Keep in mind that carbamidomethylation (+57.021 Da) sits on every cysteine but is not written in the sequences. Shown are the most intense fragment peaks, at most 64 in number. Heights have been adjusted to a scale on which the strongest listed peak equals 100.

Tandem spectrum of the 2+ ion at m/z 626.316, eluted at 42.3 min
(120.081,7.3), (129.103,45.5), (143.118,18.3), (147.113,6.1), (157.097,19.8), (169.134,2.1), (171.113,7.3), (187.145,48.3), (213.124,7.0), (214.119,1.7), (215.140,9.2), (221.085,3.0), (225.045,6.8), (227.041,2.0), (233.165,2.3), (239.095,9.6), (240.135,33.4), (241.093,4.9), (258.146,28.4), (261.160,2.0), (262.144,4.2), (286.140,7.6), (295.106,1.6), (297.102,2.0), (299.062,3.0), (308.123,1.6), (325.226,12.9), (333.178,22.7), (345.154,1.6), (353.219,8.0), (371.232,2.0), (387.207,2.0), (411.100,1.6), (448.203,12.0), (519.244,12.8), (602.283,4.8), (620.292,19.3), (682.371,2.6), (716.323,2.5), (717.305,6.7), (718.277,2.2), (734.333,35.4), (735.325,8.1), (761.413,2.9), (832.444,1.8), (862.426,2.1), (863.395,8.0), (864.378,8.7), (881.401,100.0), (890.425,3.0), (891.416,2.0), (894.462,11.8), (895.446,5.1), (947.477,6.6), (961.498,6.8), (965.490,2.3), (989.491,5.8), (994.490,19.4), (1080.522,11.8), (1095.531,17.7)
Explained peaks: y1 (147.113); y3 (333.178); y4 (448.203); y5 (519.244); y6 (620.292); y7 (734.333); y8 (881.401); y9 (994.490); y10 (1095.531); b2 (157.097); b3 (258.146); b4 (371.232); y6-H2O (602.283); y7-H2O (716.323); y7-NH3 (717.305); y8-H2O (863.395); y8-NH3 (864.378); b3-H2O (240.135); b4-H2O (353.219); a2 (129.103); TI-CO internal (187.145); TI internal (215.140); IF-CO internal (233.165); IF internal (261.160); imm. F (120.081)
Peptide: GVTIFNTADGEK
Confidence in the match: 99%
Other candidates: none close
Modified residues: none | Formula: C54H86N14O20 | Calculated mass: 1250.6143 Da | Share of listed intensity explained: 73% | Cleavages seen: 9 of 11 | From protein: DNA gyrase subunit A (gyrA, Q57D40) | Protein positions: 877-888 | Species: Brucella abortus

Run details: The sample is from Brucella abortus. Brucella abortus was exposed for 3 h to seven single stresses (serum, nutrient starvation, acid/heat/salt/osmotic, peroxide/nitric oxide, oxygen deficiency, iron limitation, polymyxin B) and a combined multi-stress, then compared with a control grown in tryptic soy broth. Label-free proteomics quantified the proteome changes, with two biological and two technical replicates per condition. Sample details: strain: 104-M; material: cells. Digestion: trypsin. The instrument used was Q Exactive.